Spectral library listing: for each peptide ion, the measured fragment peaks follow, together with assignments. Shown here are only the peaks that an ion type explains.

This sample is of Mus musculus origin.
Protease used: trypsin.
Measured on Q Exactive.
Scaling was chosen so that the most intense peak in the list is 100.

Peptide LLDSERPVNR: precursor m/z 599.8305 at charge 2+
112.088	5	immonium R-NH3
175.119	46	y1
199.180	46	a2
227.175	26	b2
321.195	35	y5 2+
342.204	6	b3
429.233	100	b4
485.284	25	y4
543.291	7	y9 2+
591.321	34	prec-NH3 2+
624.365	5	y5-NH3
955.451	37	y8-NH3
1024.540	17	b9
1068.530	8	y9-NH3
Certainty: near certain, 99%

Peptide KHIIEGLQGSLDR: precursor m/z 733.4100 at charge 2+
101.071	7	immonium Q
110.072	33	immonium H
175.119	27	y1
223.156	23	int HI-CO
248.152	7	b2-H2O
251.150	28	int HI
266.161	41	b2
351.249	3	a3
361.234	10	b3-H2O
364.233	8	int HII
379.245	36	b3
492.328	13	b4
547.284	9	y5
621.371	9	b5
669.362	95	y12 2+
675.336	11	y6
678.392	3	b6
788.418	7	y7
791.474	3	b7
845.445	37	y8
974.492	48	y9
1087.580	100	y10
1200.660	94	y11
Certainty: near certain, 99%

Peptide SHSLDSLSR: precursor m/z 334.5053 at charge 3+
110.072	84	immonium H
158.093	12	y1-NH3
175.119	44	y1
225.099	30	b2
262.151	100	y2
312.131	12	b3
358.209	23	y3-NH3
375.236	11	y3
407.206	8	b4-H2O
462.265	12	y4
540.237	8	b5
Certainty: near certain, 99%